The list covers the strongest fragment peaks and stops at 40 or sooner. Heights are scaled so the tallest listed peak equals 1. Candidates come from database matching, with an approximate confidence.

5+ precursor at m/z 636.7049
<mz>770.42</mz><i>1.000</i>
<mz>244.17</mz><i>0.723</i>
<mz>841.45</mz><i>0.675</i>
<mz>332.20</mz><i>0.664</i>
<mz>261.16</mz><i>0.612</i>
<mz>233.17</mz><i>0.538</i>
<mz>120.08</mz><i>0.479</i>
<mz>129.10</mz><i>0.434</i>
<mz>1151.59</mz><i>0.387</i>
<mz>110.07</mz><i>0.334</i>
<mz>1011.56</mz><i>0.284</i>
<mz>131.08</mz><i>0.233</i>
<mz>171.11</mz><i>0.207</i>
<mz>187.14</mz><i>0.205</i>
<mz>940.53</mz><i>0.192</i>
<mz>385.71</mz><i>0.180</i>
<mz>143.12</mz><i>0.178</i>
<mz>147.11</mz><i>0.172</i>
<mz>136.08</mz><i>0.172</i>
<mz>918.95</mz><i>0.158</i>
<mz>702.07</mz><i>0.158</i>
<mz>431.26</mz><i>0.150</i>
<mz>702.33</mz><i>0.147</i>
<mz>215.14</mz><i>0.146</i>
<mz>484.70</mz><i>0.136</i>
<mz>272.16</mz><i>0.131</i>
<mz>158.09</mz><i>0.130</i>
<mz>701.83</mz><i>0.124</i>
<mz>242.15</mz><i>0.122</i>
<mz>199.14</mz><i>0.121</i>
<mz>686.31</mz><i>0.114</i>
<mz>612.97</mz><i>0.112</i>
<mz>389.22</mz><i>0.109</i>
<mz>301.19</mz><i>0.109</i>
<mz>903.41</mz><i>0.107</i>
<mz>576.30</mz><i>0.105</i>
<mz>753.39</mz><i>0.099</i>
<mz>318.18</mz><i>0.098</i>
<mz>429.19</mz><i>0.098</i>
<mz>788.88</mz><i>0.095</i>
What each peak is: {"y1 +K": 147.11, "y2 +P": 244.17, "y3 +G": 301.19, "y10": 1151.59, "y10^2": 576.30, "y15^2": 918.95, "y15^3": 612.97, "y1-18": 129.10, "LFG internal": 318.18, "GILF internal": 431.26, "PYC(cam)HK internal": 686.31, "immonium H": 110.07, "immonium F": 120.08, "immonium Y": 136.08}
Plausible peptides: {"(ac)-TLTPGGHAEHDGQPYC(cam)HKPC(cam)YGILFGPK": 0.60, "anything else": 0.40}
Measured neutral mass: 3178.488 Da

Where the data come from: In terms of species, the sample is from Homo sapiens. Sample conditions: material: liver tissue; method: LC-MS/MS, Q Exactive HF. The protein sample was treated with trypsin for digestion. Fragmentation was done with HCD.